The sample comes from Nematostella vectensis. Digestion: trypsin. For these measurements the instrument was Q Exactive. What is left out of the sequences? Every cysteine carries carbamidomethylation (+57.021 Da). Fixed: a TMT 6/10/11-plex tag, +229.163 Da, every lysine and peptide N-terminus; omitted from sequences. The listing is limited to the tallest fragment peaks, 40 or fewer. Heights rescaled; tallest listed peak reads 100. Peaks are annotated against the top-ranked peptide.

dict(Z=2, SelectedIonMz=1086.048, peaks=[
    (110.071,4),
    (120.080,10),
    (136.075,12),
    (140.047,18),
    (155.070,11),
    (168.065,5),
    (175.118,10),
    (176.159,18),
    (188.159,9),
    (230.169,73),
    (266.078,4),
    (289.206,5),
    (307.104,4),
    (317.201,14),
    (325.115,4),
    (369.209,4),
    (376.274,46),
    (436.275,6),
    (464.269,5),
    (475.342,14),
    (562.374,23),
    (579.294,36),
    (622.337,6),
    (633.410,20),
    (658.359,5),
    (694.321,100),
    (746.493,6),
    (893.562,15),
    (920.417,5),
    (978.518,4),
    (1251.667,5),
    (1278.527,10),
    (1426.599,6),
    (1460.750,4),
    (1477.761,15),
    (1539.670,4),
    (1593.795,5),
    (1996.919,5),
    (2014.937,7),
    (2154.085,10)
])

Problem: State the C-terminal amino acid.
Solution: Lysine [K].

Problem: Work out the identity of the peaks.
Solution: y1 +K = 376.274 | y2 +V = 475.342 | y3 +S = 562.374 | y4 +A = 633.410 | y5 +L = 746.493 | y6 +F = 893.562 | y9 +NED = 1251.667 | y11 +PE = 1477.761 | b1 +S = 317.201 | b2 +F = 464.269 | b3 +D = 579.294 | b4 +D = 694.321 | b6 +PE = 920.417 | b9 +NED = 1278.527 | y11-NH3 = 1460.750 | a1 = 289.206 | a2 = 436.275 | imm. F = 120.080 | intact tag = 230.169

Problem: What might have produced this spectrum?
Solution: SFDDPENEDFLASVK - 99%

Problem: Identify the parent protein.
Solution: NSFL1 cofactor p47 (NEMVEDRAFT_v1g113586, A7SCW2), residues 227 to 241.

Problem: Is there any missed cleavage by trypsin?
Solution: None were missed.

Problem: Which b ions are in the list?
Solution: b1, b2, b3, b4, b6 and b9.

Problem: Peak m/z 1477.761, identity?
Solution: Peak at m/z 1477.761, assigned y11: the last 11 residues (PENEDFLASVK), charge 1+.